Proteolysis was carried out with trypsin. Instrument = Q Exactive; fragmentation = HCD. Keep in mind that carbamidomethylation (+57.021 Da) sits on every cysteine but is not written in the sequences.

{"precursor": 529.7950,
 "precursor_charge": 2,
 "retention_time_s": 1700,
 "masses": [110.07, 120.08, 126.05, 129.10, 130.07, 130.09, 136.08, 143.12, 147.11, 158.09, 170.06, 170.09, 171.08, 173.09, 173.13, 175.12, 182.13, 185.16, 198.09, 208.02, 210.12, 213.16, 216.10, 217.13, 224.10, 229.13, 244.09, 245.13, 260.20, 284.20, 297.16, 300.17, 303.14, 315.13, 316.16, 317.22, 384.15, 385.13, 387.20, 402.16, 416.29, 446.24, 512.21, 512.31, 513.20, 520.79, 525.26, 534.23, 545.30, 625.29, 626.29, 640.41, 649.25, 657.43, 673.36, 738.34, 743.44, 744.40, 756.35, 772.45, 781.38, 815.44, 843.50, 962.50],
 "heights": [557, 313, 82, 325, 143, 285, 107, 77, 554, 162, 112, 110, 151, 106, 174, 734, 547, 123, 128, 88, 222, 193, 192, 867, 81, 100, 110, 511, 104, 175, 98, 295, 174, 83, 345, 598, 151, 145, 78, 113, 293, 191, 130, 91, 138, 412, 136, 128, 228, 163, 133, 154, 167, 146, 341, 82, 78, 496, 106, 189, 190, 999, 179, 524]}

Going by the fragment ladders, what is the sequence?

Precursor neutral mass is 1057.575 Da (m/z 529.7950, charge state 2+).

Reading from the C-terminal end, the y series starts at water plus a proton (19.018):
y1 147.11: +128.09 = K
y2 260.20: +113.09 = L/I
y3 317.22: +57.02 = G
y4 416.29: +99.07 = V
y6 657.43: +241.14 = perhaps L/I + Q (order unknown)
y7 772.45: +115.02 = D
y8 843.50: +71.05 = A
MH+ - last y ion: 215.08 = perhaps N + T, or Q + S (order unknown)

b series read N-terminus first; origin at a proton (1.007):
b2 216.10: +215.09 = perhaps N + T, or Q + S (order unknown)
b ion 402.16: +186.06 = perhaps W, or A + D, or E + G (order unknown)

Result: [gap 215.09]AD[gap 241.14]VGLK, incomplete where a mass is shown. Mass does not tell L from I, so L stands for either.

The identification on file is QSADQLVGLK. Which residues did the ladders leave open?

215.09 Da is QS, whose residues add up to 215.091.
241.14 Da is QL, whose residues add up to 241.143.
Peptide mass: 1057.577 Da (calculated).

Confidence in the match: 0.99
Annotated peaks:
147.11: y1
260.20: y2
317.22: y3
416.29: y4
657.43: y6
772.45: y7
843.50: y8
216.10: b2
402.16: b4
129.10: y1-H2O
130.09: y1-NH3
640.41: y6-NH3
198.09: b2-H2O
384.15: b4-H2O
385.13: b4-NH3
512.21: b5-H2O
513.20: b5-NH3
625.29: b6-H2O
626.29: b6-NH3
781.38: b8-H2O
520.79: prec-H2O++
315.13: ADQ internal